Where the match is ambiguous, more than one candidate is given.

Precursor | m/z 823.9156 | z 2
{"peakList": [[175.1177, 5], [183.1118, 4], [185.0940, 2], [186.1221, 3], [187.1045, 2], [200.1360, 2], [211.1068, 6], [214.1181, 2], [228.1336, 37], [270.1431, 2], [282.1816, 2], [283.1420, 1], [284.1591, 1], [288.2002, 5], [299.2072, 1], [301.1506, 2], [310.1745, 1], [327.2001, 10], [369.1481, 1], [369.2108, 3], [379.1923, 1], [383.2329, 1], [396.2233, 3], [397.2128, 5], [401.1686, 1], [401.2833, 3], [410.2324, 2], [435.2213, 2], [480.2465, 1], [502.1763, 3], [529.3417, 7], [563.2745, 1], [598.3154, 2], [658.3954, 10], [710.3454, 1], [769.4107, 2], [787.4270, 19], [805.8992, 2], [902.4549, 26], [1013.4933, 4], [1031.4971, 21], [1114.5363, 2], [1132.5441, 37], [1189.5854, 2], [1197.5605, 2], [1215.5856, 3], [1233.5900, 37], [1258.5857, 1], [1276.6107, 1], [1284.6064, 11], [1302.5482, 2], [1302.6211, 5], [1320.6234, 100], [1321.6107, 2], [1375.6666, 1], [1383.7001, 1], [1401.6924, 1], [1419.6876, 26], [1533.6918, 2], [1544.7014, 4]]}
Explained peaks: 175.1177 y_1 +R; 288.2002 y_2 +L; 401.2833 y_3 +I; 529.3417 y_4 +Q; 787.4270 y_6 +EE; 902.4549 y_7 +D; 1031.4971 y_8 +E; 1132.5441 y_9 +T; 1233.5900 y_10 +T; 1320.6234 y_11 +S; 1419.6876 y_12 +V; 710.3454 y_12++; 228.1336 b_2 +LN; 327.2001 b_3 +V; 769.4107 y_6-H2O; 1013.4933 y_8-H2O; 1114.5363 y_9-H2O; 1215.5856 y_10-H2O; 1302.6211 y_11-H2O; 1401.6924 y_12-H2O; 211.1068 b_2-NH3; 310.1745 b_3-NH3; 396.2233 b_4-H2O; 598.3154 b_6-H2O; 200.1360 a_2; 299.2072 a_3; 186.1221 int NV-CO; 214.1181 int NV; 301.1506 int NVS; 502.1763 int DEEQ
Proposed peptide: LNVSTTEDEEQILR (0.99)
Calculated monoisotopic mass: 1645.8159 Da
Precursor error: +0.5 ppm
Matched intensity: 83%
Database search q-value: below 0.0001
Taxon: Cyprinus carpio
Observed mass: 1645.817 Da
Residues whose order the peaks leave open: L1-N2

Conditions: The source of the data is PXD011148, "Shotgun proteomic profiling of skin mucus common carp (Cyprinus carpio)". Species of origin: Cyprinus carpio. The sample: material: skin mucus; treatment: Ichthyophthirius multifiliis exposure by cohabitation; time: 1 day post-exposure; group: exposed 1 day. The sample was digested using trypsin. Note that the instrument was TripleTOF 5600.